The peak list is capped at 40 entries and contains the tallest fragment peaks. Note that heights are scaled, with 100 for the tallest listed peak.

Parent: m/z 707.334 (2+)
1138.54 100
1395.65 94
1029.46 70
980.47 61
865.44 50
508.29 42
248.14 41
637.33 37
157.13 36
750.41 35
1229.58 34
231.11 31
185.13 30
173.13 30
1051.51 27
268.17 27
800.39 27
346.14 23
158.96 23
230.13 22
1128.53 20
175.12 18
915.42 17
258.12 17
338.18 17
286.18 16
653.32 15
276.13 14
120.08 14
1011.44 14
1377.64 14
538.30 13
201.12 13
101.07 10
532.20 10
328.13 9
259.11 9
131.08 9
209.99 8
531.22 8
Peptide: QFSADDLEGLYR
Estimated confidence: 0.99
Chemical formula: C62H92N16O22; Monoisotopic mass: 1412.6572 Da; Explained intensity: 48%; Backbone bonds with an ion: 9 of 11; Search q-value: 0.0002; Species: Candidatus Nitrosocaldus; Neutral mass: 1412.653 Da
Fragment annotation: 175.12 [y1 +R], 338.18 [y2 +Y], 508.29 [y4 +GL], 637.33 [y5 +E], 750.41 [y6 +L], 865.44 [y7 +D], 980.47 [y8 +D], 1051.51 [y9 +A], 1138.54 [y10 +S], 276.13 [b2 +QF], 258.12 [b2-H2O], 259.11 [b2-NH3], 346.14 [b3-NH3], 531.22 [b5-H2O], 532.20 [b5-NH3], 101.07 [a1], 248.14 [a2], 120.08 [immonium F]

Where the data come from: Sample source (organism): Candidatus Nitrosocaldus cavascurensis. The peptides come from proteins digested with trypsin. Instrument used: Q Exactive HF. Processing: isotope clusters collapsed and converted to charge 1; other peaks left as measured.